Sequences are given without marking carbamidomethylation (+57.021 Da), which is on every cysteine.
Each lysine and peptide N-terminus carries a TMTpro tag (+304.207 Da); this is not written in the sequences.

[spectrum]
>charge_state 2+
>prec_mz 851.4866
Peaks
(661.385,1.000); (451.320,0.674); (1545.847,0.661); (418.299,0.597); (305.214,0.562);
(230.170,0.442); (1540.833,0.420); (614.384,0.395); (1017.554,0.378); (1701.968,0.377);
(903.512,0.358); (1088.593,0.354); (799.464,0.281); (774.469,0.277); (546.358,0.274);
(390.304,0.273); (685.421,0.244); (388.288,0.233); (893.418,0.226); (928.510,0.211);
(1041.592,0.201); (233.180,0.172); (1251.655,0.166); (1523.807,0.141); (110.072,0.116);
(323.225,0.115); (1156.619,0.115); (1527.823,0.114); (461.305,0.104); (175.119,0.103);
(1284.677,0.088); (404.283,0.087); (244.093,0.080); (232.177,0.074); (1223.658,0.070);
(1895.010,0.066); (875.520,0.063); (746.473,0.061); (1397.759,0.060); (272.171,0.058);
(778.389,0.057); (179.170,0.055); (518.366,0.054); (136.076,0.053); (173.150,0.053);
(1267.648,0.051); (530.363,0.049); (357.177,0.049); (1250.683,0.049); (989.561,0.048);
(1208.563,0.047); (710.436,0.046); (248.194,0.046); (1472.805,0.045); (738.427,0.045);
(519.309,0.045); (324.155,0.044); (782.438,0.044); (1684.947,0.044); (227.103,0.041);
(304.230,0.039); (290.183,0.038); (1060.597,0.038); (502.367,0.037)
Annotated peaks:
y1 +K: 451.320
y2 +Y: 614.384
y3 +A: 685.421
y4 +N: 799.464
y5 +E: 928.510
y6 +I: 1041.592
y7 +D: 1156.619
y8 +Q: 1284.677
b1 +L: 418.299
b2 +Q: 546.358
b3 +D: 661.385
b4 +I: 774.469
b5 +E: 903.512
b6 +N: 1017.554
b7 +A: 1088.593
b8 +Y: 1251.655
y4-NH3: 782.438
y8-NH3: 1267.648
a1: 390.304
a2: 518.366
a4: 746.473
a5: 875.520
a6: 989.561
a7: 1060.597
a8: 1223.658
parent: 1701.968
internal QD: 244.093
internal QDI: 357.177
Y immonium: 136.076
intact tag: 305.214
Call: LQDIENAYK
Chance of being right: 99%
Modified residues: only the fixed ones
Theoretical neutral mass: 1700.9594 Da
Mass error: -0.5 ppm
Matched intensity: 65%
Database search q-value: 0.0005
Source protein: NADH dehydrogenase [ubiquinone] 1 alpha subcomplex subunit 10, mitochondrial (NDUFA10, O95299)
Position in protein: 234-242
Taxon: Homo sapiens
Stretches of unproven order: none

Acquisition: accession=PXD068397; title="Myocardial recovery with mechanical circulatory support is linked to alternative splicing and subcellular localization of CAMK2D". The sample was obtained from Homo sapiens. Peptides were produced with trypsin as the protease. What were the spectra measured on? Q Exactive HF-X. Note that fragments of known charge are reported as if singly charged.